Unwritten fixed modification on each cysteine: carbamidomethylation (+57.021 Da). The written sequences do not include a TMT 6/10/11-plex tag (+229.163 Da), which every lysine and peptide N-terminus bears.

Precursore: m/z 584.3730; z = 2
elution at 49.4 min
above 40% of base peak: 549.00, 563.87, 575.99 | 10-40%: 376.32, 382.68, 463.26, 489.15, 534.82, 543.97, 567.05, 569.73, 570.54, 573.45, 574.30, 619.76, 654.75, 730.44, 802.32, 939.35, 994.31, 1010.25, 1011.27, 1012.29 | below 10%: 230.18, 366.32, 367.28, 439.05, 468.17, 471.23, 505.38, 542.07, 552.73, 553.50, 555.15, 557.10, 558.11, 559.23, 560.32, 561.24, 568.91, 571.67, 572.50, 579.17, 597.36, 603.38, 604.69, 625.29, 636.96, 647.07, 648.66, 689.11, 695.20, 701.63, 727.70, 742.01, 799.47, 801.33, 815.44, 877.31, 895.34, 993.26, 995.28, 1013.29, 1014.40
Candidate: HTLLSLVR - 0.80
Neutral mass: 1166.731 Da
Ion assignments:
468.17: b2

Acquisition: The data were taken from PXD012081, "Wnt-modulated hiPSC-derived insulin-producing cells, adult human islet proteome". The sample was taken from Homo sapiens. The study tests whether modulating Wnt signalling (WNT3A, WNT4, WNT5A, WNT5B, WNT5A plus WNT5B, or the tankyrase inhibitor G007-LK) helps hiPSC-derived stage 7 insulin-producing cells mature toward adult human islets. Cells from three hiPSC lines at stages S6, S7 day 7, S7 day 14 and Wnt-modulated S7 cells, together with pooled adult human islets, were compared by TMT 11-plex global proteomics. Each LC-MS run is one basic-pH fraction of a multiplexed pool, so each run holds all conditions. Experimental condition: run type: fraction series; material: hiPSC-derived pancreatic endocrine cells and adult pancreatic islets (mixed in TMT pool); extract: basic pH reversed-phase peptide fraction. Peptides were generated by digestion with trypsin. Acquisition: CID on Orbitrap Fusion. Low-resolution MS/MS; allow 0.5 m/z on fragment masses.